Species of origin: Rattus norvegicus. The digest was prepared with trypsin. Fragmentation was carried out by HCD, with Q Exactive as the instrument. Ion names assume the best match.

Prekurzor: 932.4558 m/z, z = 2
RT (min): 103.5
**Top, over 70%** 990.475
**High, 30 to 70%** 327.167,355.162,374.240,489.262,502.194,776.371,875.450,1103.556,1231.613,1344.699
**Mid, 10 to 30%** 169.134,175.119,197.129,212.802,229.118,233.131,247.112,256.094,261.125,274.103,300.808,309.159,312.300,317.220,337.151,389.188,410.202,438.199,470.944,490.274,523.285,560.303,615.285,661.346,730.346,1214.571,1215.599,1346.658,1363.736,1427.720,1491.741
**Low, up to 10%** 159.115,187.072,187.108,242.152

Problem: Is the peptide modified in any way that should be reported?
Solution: Yes. Modification list: oxidation on M5 and deamidation on N14.

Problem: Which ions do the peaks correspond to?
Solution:
y3	317.220
y4	374.240
y5	489.262
y6	560.303
y7	661.346
y8	776.371
y9	875.450
y10	990.475
y11	1103.556
y12	1231.613
y13	1344.699
y14	1491.741
b2	187.072
b3	274.103
y12-17	1214.571
b3-18	256.094
b4-18	355.162
b5-18	502.194
b6-18	615.285
int SV-28	159.115
int SV	187.108
int ID	229.118
int M(ox)L-28	233.131
int LQ	242.152
int VM(ox)	247.112
int M(ox)L	261.125
int M(ox)LQ	389.188

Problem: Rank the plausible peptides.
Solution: {"EGSVM(ox)LQIDVDTAN(deam)GGLK": 0.99}

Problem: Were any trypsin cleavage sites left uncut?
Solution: Count: 0.

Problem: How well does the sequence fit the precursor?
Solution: Expected m/z 932.4539; deviation +2.1 ppm.